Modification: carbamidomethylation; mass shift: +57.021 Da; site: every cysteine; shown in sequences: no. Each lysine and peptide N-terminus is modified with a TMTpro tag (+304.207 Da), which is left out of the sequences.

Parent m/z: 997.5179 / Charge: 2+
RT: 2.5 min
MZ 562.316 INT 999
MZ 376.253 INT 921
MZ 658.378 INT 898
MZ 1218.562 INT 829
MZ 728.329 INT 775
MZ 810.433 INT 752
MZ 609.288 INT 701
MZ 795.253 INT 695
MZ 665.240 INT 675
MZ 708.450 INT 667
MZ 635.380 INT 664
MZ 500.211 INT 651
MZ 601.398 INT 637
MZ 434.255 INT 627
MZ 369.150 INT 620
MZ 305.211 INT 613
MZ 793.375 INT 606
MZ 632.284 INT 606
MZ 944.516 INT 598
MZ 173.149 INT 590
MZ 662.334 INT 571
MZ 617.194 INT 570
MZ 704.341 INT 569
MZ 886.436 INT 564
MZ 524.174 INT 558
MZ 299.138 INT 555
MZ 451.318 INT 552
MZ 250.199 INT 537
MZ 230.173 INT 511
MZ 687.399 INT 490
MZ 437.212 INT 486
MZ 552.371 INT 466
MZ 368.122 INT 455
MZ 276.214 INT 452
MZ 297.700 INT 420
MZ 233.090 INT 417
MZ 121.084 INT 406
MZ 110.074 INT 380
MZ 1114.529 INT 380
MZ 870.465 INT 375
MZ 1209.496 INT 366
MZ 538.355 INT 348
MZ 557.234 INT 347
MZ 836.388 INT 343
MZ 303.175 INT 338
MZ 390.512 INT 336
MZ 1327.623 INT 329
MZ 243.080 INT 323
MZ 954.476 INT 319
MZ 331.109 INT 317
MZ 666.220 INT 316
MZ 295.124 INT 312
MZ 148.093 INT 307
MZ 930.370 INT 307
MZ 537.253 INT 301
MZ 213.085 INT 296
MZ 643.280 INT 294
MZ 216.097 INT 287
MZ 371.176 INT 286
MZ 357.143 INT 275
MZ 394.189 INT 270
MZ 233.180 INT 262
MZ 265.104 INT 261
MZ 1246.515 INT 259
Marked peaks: cleaved tag (305.211), b1 (434.255), y1 (451.318), y2 (552.371), b2 (562.316), a3 (635.380), b4 (810.433), b6 (954.476), b10 (1327.623)
Suggested sequence: EQTFSGGTSQDTK
Chance of being right: 0.99
Not ruled out: none
PTMs: only the fixed ones
Elemental formula: C72[13C]14H138N18[15N]4O31
Error: -1.9 ppm
Explained intensity: 17%
Backbone bonds with an ion: 7 of 12
Protein: Thyroid hormone receptor-associated protein 3 (THRAP3, Q9Y2W1)
Taxon: Homo sapiens
Residues whose order the peaks leave open: T3-F4, S5-G6, G7-Q10

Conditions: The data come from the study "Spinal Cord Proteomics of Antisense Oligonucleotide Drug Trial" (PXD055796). Source species: Homo sapiens. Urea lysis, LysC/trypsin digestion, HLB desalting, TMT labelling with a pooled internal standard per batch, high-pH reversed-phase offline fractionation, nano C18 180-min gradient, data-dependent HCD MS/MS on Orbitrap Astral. Recorded for this sample: run type: fraction series; material: spinal cord tissue; extract: high-pH reversed-phase peptide fraction; fraction: 62. Digest: trypsin. Spectra from Orbitrap Astral, fragmentation method HCD.